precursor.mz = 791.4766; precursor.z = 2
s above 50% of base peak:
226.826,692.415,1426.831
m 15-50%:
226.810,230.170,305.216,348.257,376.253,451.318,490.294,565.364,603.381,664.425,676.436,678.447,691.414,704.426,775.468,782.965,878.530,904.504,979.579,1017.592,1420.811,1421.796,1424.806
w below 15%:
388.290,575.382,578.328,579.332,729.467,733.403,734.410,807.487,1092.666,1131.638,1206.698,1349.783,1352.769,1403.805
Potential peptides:
1. [TMTpro]-ANLTAQ[Deamidated]INK[TMTpro], probability 99%
Elemental formula: C57[13C]14H122N14[15N]4O21
Theoretical neutral mass: 1580.9383 Da
Precursor error: +0.2 ppm
Cleavages seen: 8 of 8
Measured neutral mass: 1580.939 Da
Peak annotations:
305.216 → cleaved tag
348.257 → a1
376.253 → b1
451.318 → y1
490.294 → b2
565.364 → y2
575.382 → a3
603.381 → b3
676.436 → a4
678.447 → y3
704.426 → b4
775.468 → b5
782.965 → prec-17^2+
807.487 → y4
878.530 → y5
904.504 → b6
979.579 → y6
1017.592 → b7
1092.666 → y7
1131.638 → b8
1206.698 → y8

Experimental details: Digestion protease: trypsin. Instrument = Orbitrap Fusion Lumos.